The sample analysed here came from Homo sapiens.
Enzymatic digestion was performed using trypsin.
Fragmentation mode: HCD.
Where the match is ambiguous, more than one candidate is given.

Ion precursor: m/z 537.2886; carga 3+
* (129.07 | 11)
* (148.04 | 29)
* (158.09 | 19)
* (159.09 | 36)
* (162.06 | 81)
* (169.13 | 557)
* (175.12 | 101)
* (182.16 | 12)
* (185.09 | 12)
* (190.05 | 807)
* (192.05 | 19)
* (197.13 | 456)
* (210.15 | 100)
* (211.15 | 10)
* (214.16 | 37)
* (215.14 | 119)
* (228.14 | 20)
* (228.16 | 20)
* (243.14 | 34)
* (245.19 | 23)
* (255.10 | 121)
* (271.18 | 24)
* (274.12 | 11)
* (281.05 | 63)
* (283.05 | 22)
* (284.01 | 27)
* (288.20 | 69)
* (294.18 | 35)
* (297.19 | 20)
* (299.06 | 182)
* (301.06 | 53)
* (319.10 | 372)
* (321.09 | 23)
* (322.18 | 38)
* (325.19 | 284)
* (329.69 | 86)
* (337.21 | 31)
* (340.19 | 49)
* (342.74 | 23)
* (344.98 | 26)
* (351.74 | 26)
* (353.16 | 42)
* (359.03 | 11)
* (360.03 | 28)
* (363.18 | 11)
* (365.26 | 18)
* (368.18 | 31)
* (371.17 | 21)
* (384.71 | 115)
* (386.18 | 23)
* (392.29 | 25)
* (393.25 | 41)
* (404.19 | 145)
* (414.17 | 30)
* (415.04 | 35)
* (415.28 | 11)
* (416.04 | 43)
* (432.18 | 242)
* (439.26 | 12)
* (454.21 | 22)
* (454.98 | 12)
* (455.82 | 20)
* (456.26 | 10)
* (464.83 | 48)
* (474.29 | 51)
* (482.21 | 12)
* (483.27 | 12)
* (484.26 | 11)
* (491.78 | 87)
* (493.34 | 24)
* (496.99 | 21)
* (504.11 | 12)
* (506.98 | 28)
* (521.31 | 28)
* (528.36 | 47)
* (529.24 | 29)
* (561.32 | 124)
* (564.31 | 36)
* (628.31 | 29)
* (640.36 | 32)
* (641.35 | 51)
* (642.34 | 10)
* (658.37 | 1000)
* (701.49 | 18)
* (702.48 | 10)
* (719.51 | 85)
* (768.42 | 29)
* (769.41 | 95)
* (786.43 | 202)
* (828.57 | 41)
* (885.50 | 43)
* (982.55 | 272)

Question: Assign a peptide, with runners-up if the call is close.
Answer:
1. (ac)-M(ox)EIPVPVQPSWLR, probability 99%

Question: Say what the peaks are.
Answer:
158.09 → y1-NH3
159.09 → imm W
162.06 → a1
169.13 → internal-PV-CO
175.12 → y1
185.09 → internal-PS
190.05 → b1
197.13 → internal-PV
215.14 → internal-EI-CO
228.14 → internal-VQ
243.14 → internal-EI
255.10 → b2-CH4SO
271.18 → y2-NH3
274.12 → internal-SW
288.20 → y2
294.18 → internal-PVP
319.10 → b2
322.18 → internal-EIP-H2O
325.19 → internal-PVQ
329.69 → y5++
340.19 → internal-EIP
353.16 → internal-PSW-H2O
368.18 → b3-CH4SO
371.17 → internal-PSW
384.71 → y6-H2O++
393.25 → internal-PVPV
404.19 → a3
414.17 → b3-H2O
432.18 → b3
439.26 → internal-EIPV
474.29 → y3
484.26 → internal-PSWL
491.78 → y8++
521.31 → internal-PVPVQ
529.24 → b4
561.32 → y4
564.31 → b5-CH4SO
628.31 → b5
640.36 → y5-H2O
641.35 → y5-NH3
658.37 → y5
768.42 → y6-H2O
769.41 → y6-NH3
786.43 → y6
885.50 → y7
982.55 → y8

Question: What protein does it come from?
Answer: Heat shock protein beta-6 (HSPB6, O14558), residues 1 to 13.

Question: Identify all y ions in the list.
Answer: y1, y2, y3, y4, y5, y6, y7 and y8.

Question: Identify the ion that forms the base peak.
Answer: Identity of m/z 658.37: y5 - the last 5 residues (PSWLR), charge 1+.

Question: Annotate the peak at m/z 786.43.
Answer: The signal at m/z 786.43 is annotated y6: the last 6 residues (QPSWLR), charge 1+.